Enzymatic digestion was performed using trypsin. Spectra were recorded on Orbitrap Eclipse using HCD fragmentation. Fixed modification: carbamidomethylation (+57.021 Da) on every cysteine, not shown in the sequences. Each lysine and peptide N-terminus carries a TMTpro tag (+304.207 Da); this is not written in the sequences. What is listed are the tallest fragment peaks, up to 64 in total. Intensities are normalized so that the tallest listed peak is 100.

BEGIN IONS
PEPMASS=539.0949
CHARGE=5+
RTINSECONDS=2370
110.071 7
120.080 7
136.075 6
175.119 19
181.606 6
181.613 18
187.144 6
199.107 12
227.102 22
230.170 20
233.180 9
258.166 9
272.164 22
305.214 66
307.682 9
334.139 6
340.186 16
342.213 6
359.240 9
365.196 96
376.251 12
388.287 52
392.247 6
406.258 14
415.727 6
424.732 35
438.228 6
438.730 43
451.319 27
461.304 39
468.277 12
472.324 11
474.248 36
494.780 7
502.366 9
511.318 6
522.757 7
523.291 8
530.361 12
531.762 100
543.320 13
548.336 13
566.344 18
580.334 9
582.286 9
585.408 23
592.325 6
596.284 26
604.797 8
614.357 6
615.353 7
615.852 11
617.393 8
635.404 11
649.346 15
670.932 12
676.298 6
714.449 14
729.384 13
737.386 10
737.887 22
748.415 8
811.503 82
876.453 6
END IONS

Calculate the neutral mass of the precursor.
Take the m/z, subtract 1.00728, multiply what remains by 5, and you get 2690.438 Da.

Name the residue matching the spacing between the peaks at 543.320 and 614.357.
Between the peaks lies a gap of 71.037, matching alanine (A), for which the residue mass is 71.037.

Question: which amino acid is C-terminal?
Residue: arginine (R).

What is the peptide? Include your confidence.
THADFADECPKPELLAIR (confidence 0.99)

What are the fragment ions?
  531.76 b7^2
  365.20 b4^2
  811.50 y7
  305.21 tag ion
  438.73 b5^2
  474.25 b6^2
  596.28 b8^2
  585.41 y5
  272.16 b2^2
  227.10 int PE
  175.12 y1
  340.19 int PEL
  406.26 b1
  714.45 y6
  543.32 b2
  729.38 b4
  530.36 int PK
  670.93 y9^2
  199.11 int PE-CO
  472.32 y4
  307.68 b3^2
  502.37 int PK-CO
  359.24 y3
  120.08 immonium F
  522.76 b7-H2O^2
  110.07 immonium H
  334.14 int ADF
  614.36 b3
  876.45 b5
  342.21 y3-NH3
  676.30 b9^2